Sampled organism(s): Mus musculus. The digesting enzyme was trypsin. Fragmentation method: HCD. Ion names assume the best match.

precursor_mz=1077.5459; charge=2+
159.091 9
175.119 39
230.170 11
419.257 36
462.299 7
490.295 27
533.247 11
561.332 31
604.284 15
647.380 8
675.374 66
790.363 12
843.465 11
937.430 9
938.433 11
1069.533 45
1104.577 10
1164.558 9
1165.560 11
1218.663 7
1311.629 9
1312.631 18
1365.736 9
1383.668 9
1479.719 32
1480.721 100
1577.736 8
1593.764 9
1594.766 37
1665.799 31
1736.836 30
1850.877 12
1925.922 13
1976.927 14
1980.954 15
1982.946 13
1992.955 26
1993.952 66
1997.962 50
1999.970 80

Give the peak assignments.
immonium W (159.091), y1 (175.119), b1 (419.257), a2 (462.299), b2 (490.295), y4 (533.247), b3 (561.332), y5 (604.284), a4 (647.380), b4 (675.374), y6 (790.363), b6 (843.465), y7 (937.430), b8 (1104.577), y9 (1164.558), y9 isotope (1165.560), y10 (1311.629), y12 (1479.719), y13 (1593.764)

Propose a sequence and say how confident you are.
[TMTpro]-NAANPAFNLFWAGWDR [confident]

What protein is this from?
Protease 1 (P15636, Achromobacter lyticus), residues 326 to 341.

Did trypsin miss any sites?
Missed sites: 0.

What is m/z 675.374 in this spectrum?
The ion b4 accounts for m/z 675.374: the first 4 residues (NAAN), charge 1+.

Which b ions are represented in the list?
b1, b2, b3, b4, b6 and b8.